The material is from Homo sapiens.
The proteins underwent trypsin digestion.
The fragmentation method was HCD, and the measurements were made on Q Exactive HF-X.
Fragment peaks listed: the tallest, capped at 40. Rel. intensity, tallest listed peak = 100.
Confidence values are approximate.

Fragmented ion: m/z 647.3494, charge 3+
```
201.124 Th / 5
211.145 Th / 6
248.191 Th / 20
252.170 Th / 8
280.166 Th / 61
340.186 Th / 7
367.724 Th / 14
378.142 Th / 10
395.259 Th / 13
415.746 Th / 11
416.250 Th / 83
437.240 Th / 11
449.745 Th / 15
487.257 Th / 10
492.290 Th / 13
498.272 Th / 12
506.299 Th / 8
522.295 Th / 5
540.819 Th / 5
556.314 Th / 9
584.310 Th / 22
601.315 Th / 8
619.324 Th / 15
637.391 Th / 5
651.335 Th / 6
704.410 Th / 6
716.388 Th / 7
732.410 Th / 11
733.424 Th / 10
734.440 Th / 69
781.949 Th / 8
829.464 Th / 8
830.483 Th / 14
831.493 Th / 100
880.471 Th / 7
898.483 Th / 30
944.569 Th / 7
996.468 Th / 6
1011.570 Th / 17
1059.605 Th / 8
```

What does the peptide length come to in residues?
The peptide has 16 residues.

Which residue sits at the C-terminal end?
Lysine (K)

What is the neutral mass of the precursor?
Take the m/z, subtract 1.00728, multiply what remains by 3, and you get 1939.026 Da.

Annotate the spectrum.
y_2 +PK(+4) 248.191, y_3 +F 395.259, y_5 +LE 637.391, y_6 +P 734.440, y_6 2+ 367.724, y_7 +P 831.493, y_7 2+ 416.250, y_8 +I 944.569, y_9 +D 1059.605, y_13 2+ 781.949, b_3 +S(ph)PI 378.142, b_8 996.468, b_3-H3PO4 280.166, b_5-H3PO4 522.295, b_6-H3PO4 651.335, b_8-H3PO4 898.483, b_8-H3PO4 2+ 449.745, b_9-H3PO4 1011.570, internal-PI 211.145, internal-PLE 340.186, internal-PPLE 437.240, internal-PLEF 487.257, internal-PPLEF 584.310

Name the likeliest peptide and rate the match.
S(ph)PILEEK(+4)DIPPLEFPK(+4)
Probability correct: 0.99
Alternative assignments: -